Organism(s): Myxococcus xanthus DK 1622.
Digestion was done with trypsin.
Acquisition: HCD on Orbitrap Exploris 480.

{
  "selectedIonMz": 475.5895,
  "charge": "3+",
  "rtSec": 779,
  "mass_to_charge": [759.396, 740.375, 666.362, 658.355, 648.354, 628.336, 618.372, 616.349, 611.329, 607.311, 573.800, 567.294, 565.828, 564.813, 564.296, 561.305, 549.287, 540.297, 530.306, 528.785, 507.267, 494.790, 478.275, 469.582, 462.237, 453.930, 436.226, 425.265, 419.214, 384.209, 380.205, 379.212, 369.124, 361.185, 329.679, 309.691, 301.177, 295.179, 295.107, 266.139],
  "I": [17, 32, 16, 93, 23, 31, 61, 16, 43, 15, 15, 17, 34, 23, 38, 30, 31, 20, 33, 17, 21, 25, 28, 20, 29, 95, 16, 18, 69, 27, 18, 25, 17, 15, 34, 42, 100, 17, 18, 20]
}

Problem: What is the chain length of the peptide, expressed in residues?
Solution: Its length is 13 residues.

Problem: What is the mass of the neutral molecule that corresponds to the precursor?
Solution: 1423.747 Da, obtained as 3 × (m/z − 1.00728).

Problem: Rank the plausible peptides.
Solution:
- HVQTTVTPVTDAR: 0.99

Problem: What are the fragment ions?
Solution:
| m/z | ion |
|---|---|
| 658.355 | y6 |
| 329.679 | y6^2+ |
| 549.287 | b5-18 |
| 561.305 | y5 |
| 462.237 | y4 |
| 384.209 | b7^2+ |
| 648.354 | b6-18 |
| 469.582 | precursor-18^3+ |
| 380.205 | y7^2+ |
| 567.294 | b5 |
| 759.396 | y7 |
| 666.362 | b6 |
| 361.185 | y3 |

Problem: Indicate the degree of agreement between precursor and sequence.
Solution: m/z calculated: 475.5879. Resulting error: +3.3 ppm.

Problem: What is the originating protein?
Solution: histidine kinase (MXAN_4445, Q1D407), residues 389 to 401.

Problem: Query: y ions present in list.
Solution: y3, y4, y5, y6 and y7.